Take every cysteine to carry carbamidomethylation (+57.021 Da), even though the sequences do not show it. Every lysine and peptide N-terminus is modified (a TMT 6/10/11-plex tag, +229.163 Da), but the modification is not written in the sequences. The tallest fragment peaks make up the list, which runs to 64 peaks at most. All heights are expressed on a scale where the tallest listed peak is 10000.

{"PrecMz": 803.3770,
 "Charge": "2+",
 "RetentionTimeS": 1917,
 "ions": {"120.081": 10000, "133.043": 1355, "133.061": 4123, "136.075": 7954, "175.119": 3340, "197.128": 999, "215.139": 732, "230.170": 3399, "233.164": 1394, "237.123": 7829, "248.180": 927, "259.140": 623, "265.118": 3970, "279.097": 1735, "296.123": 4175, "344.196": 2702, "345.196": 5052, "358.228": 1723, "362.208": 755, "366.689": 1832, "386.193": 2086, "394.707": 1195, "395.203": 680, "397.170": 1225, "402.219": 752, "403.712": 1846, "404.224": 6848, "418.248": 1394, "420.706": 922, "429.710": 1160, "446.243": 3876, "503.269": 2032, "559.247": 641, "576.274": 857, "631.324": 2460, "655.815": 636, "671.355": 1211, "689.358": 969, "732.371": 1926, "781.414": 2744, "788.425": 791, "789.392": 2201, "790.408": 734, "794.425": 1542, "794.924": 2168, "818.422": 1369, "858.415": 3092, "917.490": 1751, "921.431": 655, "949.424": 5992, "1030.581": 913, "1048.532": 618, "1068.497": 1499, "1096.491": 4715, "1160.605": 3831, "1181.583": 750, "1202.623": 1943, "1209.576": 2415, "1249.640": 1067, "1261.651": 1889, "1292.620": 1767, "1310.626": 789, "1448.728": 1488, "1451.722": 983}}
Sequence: SADQTGCFITYN
Probability: 0.99
Competing matches: none close
Modified residues: only the fixed ones
Calculated monoisotopic mass: 1604.7344 Da
Mass error: +3.2 ppm
Backbone bonds with an ion: 9 of 11
Neutral mass: 1604.739 Da
Specificity: one end was not made by the enzyme
Stretches of unproven order: S1-D3
Fragment ions:
133.061 y1
296.123 y2
397.170 y3
503.269 b3
631.324 b4
732.371 b5
789.392 b6
949.424 b7
1096.491 b8
1209.576 b9
1310.626 b10
279.097 y2-NH3
1292.620 b10-H2O
921.431 a7
1068.497 a8
1181.583 a9
344.196 int FIT-H2O
362.208 int FIT
120.081 imm F
133.043 imm C(cam)
136.075 imm Y
230.170 intact tag

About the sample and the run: Sample species: Oceanidesulfovibrio marinus. Experimental condition: run type: fraction series; strain: CS1; material: cells. The protease here was trypsin. Instrument = Q Exactive Plus; fragmentation = HCD.